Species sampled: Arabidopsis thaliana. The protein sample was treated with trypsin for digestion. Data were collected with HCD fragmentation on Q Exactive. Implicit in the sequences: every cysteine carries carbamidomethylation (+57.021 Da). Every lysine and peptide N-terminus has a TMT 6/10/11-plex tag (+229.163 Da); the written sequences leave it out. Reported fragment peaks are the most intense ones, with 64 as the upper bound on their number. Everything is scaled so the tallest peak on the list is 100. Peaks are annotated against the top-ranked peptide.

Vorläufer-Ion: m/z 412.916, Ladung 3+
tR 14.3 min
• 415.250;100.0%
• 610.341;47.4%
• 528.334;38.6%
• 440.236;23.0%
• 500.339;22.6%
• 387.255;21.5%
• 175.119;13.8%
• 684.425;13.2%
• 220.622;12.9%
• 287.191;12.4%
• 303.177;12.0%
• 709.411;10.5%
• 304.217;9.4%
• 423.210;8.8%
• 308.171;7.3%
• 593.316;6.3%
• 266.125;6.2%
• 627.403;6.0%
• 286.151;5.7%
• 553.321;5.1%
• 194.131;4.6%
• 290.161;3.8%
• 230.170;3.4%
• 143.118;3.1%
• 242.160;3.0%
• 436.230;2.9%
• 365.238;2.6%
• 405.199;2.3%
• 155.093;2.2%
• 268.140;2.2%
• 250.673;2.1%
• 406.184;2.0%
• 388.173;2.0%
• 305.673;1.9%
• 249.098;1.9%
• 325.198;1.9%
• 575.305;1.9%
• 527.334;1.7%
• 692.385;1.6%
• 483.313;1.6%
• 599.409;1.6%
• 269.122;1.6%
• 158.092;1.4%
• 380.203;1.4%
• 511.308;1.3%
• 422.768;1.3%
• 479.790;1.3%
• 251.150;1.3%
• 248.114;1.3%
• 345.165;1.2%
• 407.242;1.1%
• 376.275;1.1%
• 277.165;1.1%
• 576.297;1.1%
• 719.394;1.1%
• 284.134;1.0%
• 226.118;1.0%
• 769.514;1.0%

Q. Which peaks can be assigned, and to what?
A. {"175.119": "y(1)", "303.177": "y(2)", "440.236": "y(3)", "220.622": "y(3)++", "553.321": "y(4)", "277.165": "y(4)++", "610.341": "y(5)", "305.673": "y(5)++", "709.411": "y(6)", "287.191": "b(1)", "415.250": "b(2)", "528.334": "b(3)", "627.403": "b(4)", "684.425": "b(5)", "158.092": "y(1)-NH3", "286.151": "y(2)-NH3", "423.210": "y(3)-NH3", "593.316": "y(5)-NH3", "692.385": "y(6)-NH3", "511.308": "b(3)-NH3", "387.255": "a(2)", "500.339": "a(3)", "599.409": "a(4)", "407.242": "p-NH3+++", "251.150": "internal-IH", "266.125": "internal-HQ", "308.171": "internal-GIH", "436.230": "internal-GIHQ", "230.170": "cleaved tag"}

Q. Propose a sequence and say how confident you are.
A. GQIVGIHQR (high, 99%)